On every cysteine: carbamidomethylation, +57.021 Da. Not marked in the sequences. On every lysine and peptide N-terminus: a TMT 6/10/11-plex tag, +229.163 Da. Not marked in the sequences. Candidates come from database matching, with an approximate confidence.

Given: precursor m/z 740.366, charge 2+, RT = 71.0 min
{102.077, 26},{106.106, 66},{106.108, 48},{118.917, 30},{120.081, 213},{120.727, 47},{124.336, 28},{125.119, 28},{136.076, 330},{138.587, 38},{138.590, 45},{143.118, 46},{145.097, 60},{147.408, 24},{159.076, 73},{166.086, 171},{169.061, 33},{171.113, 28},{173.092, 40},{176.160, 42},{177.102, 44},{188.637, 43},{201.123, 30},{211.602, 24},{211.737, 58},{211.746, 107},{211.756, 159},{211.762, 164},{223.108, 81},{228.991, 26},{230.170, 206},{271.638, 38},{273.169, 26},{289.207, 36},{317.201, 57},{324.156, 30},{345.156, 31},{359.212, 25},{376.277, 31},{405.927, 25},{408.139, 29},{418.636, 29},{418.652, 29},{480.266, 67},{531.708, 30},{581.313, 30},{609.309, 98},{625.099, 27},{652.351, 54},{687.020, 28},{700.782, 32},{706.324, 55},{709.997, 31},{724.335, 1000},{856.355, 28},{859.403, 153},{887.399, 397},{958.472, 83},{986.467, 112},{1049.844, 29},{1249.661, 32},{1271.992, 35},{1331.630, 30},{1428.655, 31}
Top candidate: SYEDYVVATGF
Certainty: very high, 99%
Mods: only the fixed ones | Elemental formula: C66[13C]4H99N12[15N]O22 | Intensity explained: 66% | Bonds covered: 9 of 10 | Peptide ends: one end was not made by the enzyme
Fragment annotation: y_1 at 166.086, y_2 at 223.108, y_3 at 324.156, b_1 at 317.201, b_2 at 480.266, b_3 at 609.309, b_4 at 724.335, b_5 at 887.399, b_6 at 986.467, b_4-18 at 706.324, a_1 at 289.207, a_3 at 581.313, a_5 at 859.403, a_6 at 958.472, int VA-28 at 143.118, int AT-28 at 145.097, int TG at 159.076, int VA at 171.113, int AT at 173.092, int YED at 408.139, imm(F) at 120.081, imm(Y) at 136.076, intact tag at 230.170

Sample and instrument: The analysed material came from Drosophila melanogaster. Proteolysis was carried out with trypsin. Fragmentation = HCD.